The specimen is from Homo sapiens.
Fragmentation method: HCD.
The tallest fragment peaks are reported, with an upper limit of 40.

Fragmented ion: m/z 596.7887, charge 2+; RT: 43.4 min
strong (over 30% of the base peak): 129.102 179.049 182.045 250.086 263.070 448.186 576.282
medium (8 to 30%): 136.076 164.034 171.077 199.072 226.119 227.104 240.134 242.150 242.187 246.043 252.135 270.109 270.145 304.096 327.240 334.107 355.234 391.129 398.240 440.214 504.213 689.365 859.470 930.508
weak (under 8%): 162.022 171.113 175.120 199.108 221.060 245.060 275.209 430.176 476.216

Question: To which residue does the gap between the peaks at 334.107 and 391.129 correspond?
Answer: Taking the difference yields 57.022, in agreement with glycine (G), residue mass 57.021.

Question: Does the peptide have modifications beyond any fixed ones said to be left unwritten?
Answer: Yes, it has oxidation on M2 and carbamidomethylation on C11.

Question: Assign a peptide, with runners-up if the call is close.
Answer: DM[Oxidation]AGLLKPTAC[Carbamidomethyl]
How sure: 99%

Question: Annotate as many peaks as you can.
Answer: 171.11 = int(GL); 179.05 = y1; 199.07 = b2-CH4SO; 199.11 = int(PT); 242.15 = int(AGL); 242.19 = int(LK); 245.06 = b2-H2O; 250.09 = y2; 252.14 = int(PTA-H2O); 263.07 = b2; 270.11 = b3-CH4SO; 270.15 = int(PTA); 334.11 = b3; 355.23 = int(AGLL); 391.13 = b4; 398.24 = int(KPTA); 430.18 = y4-H2O; 440.21 = b5-CH4SO; 448.19 = y4; 476.22 = a5; 504.21 = b5; 576.28 = y5; 689.37 = y6; 859.47 = y8; 930.51 = y9

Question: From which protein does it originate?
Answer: Pyruvate carboxylase, mitochondrial (PC, P11498), residues 742 to 752.

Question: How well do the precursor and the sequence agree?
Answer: Taking 596.7887 as the calculated m/z, the error equals +0.1 ppm.